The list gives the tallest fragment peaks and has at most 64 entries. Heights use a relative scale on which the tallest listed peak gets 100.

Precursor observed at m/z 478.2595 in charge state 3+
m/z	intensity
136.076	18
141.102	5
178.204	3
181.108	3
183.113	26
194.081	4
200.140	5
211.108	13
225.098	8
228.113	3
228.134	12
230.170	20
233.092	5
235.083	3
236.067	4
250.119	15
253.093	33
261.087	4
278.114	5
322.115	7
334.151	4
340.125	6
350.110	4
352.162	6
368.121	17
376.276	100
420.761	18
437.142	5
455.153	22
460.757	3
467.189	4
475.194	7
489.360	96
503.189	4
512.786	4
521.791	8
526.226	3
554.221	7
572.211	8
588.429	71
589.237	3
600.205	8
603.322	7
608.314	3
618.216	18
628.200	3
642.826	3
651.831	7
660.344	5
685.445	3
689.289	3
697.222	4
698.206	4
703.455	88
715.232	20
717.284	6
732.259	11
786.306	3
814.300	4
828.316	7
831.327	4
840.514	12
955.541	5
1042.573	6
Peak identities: 376.276 is y1+ +K(tmt) | 489.360 is y2+ +I | 588.429 is y3+ +V | 703.455 is y4+ +D | 840.514 is y5+ +H | 420.761 is y5++ | 955.541 is y6+ +D | 1042.573 is y7+ +S | 521.791 is y7++ | 603.322 is y8++ +Y | 660.344 is y9++ +N | 228.134 is b2+ +LN | 685.445 is y4-H2O+ | 512.786 is y7-H2O++ | 651.831 is y9-NH3++ | 211.108 is b2-NH3+ | 828.316 is b7-NH3+ | 200.140 is a2+ | 225.098 is internal DH-CO | 250.119 is internal NY-CO | 253.093 is internal DH | 278.114 is internal NY | 322.115 is internal SDH-H2O | 340.125 is internal SDH | 352.162 is internal HDV | 368.121 is internal DHD | 455.153 is internal SDHD | 467.189 is internal DHDV | 503.189 is internal YSDH | 136.076 is immonium Y | 230.170 is intact tag
Top candidate: LNYSDHDVIK(tmt), probability 99%
Modified residues: a TMT 6/10/11-plex tag on K10
Monoisotopic mass: 1431.7561 Da
Cleavages seen: 9 of 9
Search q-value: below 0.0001
Protein: AP-2 complex subunit mu (Ap2m1, P84091)
Position in protein: 411-420
Taxon: Mus musculus
Neutral mass: 1431.757 Da

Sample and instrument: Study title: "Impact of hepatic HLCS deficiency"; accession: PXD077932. Sample organism: Mus musculus. Conditions of this sample: run type: fraction series; material: liver; genotype: Hlcs floxed; time: 24 h fasted; tmt mix: eGFP-injected control and iCre-injected Hlcs liver knockout; fraction: 12. The sample was digested using trypsin. Mass spectrometer Orbitrap Fusion Lumos, fragmentation HCD.